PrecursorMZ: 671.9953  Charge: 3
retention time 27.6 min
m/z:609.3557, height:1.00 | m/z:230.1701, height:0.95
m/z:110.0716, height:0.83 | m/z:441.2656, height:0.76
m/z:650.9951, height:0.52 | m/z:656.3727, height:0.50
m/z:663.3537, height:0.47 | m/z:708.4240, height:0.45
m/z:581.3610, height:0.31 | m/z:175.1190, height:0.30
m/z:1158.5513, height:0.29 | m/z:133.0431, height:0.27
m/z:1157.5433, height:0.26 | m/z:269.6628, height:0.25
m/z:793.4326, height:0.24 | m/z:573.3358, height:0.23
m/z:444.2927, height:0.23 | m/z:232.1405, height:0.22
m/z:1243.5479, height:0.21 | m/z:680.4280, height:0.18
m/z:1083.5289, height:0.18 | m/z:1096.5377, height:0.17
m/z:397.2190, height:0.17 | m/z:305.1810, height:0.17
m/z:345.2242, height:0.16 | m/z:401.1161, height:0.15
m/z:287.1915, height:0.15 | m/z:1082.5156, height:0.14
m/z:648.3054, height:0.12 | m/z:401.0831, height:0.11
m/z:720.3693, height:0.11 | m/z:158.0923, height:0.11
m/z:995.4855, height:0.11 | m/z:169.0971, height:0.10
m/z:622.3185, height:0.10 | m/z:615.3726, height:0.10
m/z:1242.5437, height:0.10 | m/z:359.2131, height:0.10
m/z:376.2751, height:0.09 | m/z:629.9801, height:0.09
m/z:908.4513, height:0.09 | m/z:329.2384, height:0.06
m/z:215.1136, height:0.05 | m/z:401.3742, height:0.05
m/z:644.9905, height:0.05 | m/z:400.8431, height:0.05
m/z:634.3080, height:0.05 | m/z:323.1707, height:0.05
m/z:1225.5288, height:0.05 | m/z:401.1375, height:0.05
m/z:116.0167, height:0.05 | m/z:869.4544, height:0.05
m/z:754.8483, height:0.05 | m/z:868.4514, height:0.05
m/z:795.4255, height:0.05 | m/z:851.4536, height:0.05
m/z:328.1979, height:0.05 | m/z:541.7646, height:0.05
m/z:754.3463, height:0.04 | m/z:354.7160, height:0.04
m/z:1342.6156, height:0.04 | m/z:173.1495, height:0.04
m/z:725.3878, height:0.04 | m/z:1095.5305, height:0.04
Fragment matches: 175.1190 (y1) | 232.1405 (y2) | 345.2242 (y3) | 444.2927 (y4) | 573.3358 (y5) | 720.3693 (y6) | 287.1915 (b1) | 441.2656 (b3) | 609.3557 (b5) | 708.4240 (b6) | 868.4514 (b7) | 1157.5433 (b10) | 158.0923 (y1-NH3) | 215.1136 (y2-NH3) | 328.1979 (y3-NH3) | 656.3727 (y6-CH4SO) | 793.4326 (y7-CH4SO) | 995.4855 (y9-CH4SO) | 1082.5156 (y10-CH4SO) | 581.3610 (a5) | 680.4280 (a6) | 169.0971 (int(PA)) | 323.1707 (int(PGPA)) | 110.0716 (immonium H) | 133.0431 (immonium C(cam)) | 230.1701 (intact tag) | 869.4544 (b7+i) | 1158.5513 (b10+i)
Peptide call: [+229.1629]-GPGPAVC[+57.0215]SSDHM[+15.9949]EVIGR
How sure: 99%
PTMs: a TMT 6/10/11-plex tag on the N-terminus, carbamidomethylation on C7 and oxidation on M12
Elemental formula: C80[13C]4H137N24[15N]O28S2
Calculated mass: 2012.9611 Da
Mass error: +1.5 ppm
Share of listed intensity explained: 67%
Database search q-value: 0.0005
Source protein: Splicing regulator ARVCF (Arvcf, B4F7F3)
Position in protein: 922-938
Taxon: Rattus norvegicus
Order not fixed by the main ion series: P2-G3, P4-A5, S8-D10

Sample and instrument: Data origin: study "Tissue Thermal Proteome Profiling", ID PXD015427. The sample originates from Rattus norvegicus. The enzyme used for digestion was trypsin. Fragmentation was carried out by HCD, with Q Exactive as the instrument.